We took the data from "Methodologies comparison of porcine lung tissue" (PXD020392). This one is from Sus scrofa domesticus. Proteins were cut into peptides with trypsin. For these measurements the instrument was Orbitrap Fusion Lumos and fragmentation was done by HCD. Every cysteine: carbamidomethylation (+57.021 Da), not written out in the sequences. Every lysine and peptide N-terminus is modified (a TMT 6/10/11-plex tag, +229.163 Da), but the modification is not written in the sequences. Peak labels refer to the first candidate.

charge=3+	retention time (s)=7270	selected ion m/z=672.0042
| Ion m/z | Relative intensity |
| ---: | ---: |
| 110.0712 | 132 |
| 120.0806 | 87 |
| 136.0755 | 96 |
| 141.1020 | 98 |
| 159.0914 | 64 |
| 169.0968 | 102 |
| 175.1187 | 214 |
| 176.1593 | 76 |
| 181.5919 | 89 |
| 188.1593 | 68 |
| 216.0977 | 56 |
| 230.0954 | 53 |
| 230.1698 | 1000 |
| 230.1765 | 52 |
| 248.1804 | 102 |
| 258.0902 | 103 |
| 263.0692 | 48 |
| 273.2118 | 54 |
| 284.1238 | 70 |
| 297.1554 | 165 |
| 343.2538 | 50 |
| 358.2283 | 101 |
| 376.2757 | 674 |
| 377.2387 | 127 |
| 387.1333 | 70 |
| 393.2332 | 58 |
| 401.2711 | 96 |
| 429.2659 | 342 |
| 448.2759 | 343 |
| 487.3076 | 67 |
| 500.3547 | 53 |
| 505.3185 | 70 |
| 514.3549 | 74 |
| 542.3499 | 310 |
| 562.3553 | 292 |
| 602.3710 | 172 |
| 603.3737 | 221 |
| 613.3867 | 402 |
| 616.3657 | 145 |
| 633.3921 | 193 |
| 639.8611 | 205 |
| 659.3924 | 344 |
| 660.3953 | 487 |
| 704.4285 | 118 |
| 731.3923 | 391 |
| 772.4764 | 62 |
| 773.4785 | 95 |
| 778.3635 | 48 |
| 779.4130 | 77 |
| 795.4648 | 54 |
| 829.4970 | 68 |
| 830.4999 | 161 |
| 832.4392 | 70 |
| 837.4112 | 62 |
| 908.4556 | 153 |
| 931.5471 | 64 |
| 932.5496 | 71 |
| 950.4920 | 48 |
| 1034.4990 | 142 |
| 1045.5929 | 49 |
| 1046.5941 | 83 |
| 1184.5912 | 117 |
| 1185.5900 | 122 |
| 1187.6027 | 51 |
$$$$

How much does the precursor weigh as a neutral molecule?
That works out to 2012.991 Da: (m/z − 1.00728) × 3.

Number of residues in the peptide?
Its length is 14 residues.

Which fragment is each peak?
{"y1 +K": 376.28, "y2 +W": 562.36, "y3 +A": 633.39, "y4 +A": 704.43, "b1 +F": 377.24, "b2 +A": 448.28, "b4 +PA": 616.37, "b5 +D": 731.39, "b6 +T": 832.44, "b8 +SD": 1034.50, "PAD internal": 284.12, "imm F": 120.08, "imm W": 159.09, "intact tag": 230.17}

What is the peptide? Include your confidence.
FAPADTSDM(+15.99)EAAWK - 99%

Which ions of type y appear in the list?
y1, y2, y3 and y4.

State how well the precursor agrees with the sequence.
Referenced to the computed m/z of 672.0046, the error is -0.6 ppm.